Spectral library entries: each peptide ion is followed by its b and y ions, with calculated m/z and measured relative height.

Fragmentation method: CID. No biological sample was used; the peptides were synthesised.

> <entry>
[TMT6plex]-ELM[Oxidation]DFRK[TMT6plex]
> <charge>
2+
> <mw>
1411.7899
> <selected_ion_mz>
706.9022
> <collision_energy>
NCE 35
ProductMz	int	ion
359.213	5.0	b1
376.276	14.0	y1
471.257	1.0	y5++
472.297	3.0	b2
519.268	2.0	b6++
527.799	21.0	y6++
532.377	1.0	y2
619.332	2.0	b3
679.445	100.0	y3
734.359	63.0	b4
794.472	3.0	y4
941.508	1.0	y5
1037.529	8.0	b6
1054.592	4.0	y6
END

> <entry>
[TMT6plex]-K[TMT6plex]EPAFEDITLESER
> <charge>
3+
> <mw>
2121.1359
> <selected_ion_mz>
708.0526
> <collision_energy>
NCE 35
ProductMz	int	ion
294.218	3.0	b1++
358.739	22.0	b2++
391.194	10.0	y3
407.265	5.0	b3++
442.784	10.0	b4++
516.318	7.0	b5++
520.236	4.0	y4
580.839	17.0	b6++
587.428	4.0	b1
633.320	5.0	y5
638.353	100.0	b7++
694.895	10.0	b8++
716.471	6.0	b2
734.368	12.0	y6
745.419	19.0	b9++
801.961	6.0	b10++
847.452	25.0	y7
866.482	21.0	b11++
884.561	2.0	b4
909.998	4.0	b12++
962.479	10.0	y8
974.519	7.0	b13++
1091.521	6.0	y9
1238.590	5.0	y10
1275.698	1.0	b7
1309.627	1.0	y11
1388.783	1.0	b8
1406.680	11.0	y12
END

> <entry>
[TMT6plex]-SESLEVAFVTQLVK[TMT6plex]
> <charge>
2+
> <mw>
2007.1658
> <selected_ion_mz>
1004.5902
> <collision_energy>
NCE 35
ProductMz	int	ion
317.202	3.0	b1
376.276	46.0	y1
446.245	24.0	b2
475.344	26.0	y2
532.339	2.0	y7++
533.277	23.0	b3
588.428	29.0	y3
617.392	1.0	y9++
646.361	30.0	b4
716.487	15.0	y4
738.455	1.0	y11++
775.404	100.0	b5
817.534	76.0	y5
846.493	8.0	y13++
874.472	84.0	b6
916.603	40.0	y6
945.509	93.0	b7
1063.671	57.0	y7
1092.578	62.0	b8
1134.708	73.0	y8
1191.646	56.0	b9
1233.777	45.0	y9
1292.694	14.0	b10
1362.819	24.0	y10
1420.752	12.0	b11
1475.903	10.0	y11
1533.836	16.0	b12
1562.936	16.0	y12
1632.905	26.0	b13
1691.978	4.0	y13
END

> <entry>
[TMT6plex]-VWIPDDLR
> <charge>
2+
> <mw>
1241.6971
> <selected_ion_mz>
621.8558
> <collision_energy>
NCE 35
ProductMz	int	ion
175.119	1.0	y1
288.203	93.0	y2
329.239	10.0	b1
403.230	14.0	y3
515.318	15.0	b2
615.310	2.0	y5
628.402	20.0	b3
728.394	3.0	y6
840.482	20.0	b5
914.473	14.0	y7
955.509	100.0	b6
1068.593	2.0	b7
END

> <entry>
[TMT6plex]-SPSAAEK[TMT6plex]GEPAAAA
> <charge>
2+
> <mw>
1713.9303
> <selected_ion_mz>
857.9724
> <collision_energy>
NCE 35
ProductMz	int	ion
317.202	10.0	b1
400.219	6.0	y5
501.287	3.0	b3
565.335	8.0	b7++
572.324	5.0	b4
593.845	8.0	b8++
643.361	6.0	b5
658.367	96.0	b9++
699.875	7.0	y13++
706.893	8.0	b10++
742.411	59.0	b11++
772.404	12.0	b6
777.930	100.0	b12++
813.449	59.0	b13++
943.541	10.0	y8
1072.584	3.0	y9
1129.662	5.0	b7
1143.621	5.0	y10
1186.683	3.0	b8
1214.658	2.0	y11
1315.726	18.0	b9
1398.743	19.0	y13
END